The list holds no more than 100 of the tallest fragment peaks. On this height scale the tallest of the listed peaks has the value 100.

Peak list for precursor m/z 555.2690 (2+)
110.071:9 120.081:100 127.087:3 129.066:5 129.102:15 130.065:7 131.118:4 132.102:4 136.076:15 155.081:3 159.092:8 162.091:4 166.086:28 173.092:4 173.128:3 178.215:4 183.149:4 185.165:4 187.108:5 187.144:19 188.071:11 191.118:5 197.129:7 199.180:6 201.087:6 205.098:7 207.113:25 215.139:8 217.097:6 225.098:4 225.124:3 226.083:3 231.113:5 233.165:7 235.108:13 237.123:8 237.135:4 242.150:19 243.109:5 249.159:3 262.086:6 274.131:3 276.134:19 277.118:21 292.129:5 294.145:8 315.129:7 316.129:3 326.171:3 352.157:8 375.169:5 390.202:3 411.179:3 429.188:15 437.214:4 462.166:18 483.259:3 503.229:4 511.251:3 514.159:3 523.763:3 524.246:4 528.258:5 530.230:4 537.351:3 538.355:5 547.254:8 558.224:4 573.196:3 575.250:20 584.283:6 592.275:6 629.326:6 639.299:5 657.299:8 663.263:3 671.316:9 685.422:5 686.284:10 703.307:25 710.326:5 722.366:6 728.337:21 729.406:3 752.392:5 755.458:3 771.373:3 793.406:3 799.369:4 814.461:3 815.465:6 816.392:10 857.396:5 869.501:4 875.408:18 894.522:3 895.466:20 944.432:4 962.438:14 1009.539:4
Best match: AENM[Oxidation]IQLQF
Chance of being right: 0.99
Modifications: oxidation on M4 | Theoretical neutral mass: 1108.5223 Da | Matched intensity: 37%
Explained peaks: imm(F) (120.081); y1 (166.086); b6 (703.307); y2-NH3 (277.118); b5 (575.250); y2-H2O (276.134); b4 (462.166); b6-NH3 (686.284); b7 (816.392); y2 (294.145); a5 (547.254); b3 (315.129); b2 (201.087); int. NM[Oxidation]I (375.169); b7-CH4SO (752.392); b5-NH3 (558.224); b7-NH3 (799.369); int. NM[Oxidation]IQ (503.229); a2 (173.092); b5-CH4SO (511.251); y3-NH3 (390.202)

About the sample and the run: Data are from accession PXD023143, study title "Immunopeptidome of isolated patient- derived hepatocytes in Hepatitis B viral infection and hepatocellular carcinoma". The sample was sourced from Homo sapiens. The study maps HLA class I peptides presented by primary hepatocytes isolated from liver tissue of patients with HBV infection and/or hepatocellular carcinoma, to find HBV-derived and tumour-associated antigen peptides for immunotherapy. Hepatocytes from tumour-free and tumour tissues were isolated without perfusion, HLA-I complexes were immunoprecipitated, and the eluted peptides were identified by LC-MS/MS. The sample: extract: HLA-I bound peptides (immunoprecipitation). No digest: the peptides were measured without adding a protease. Data were collected with HCD fragmentation on Orbitrap Fusion Lumos.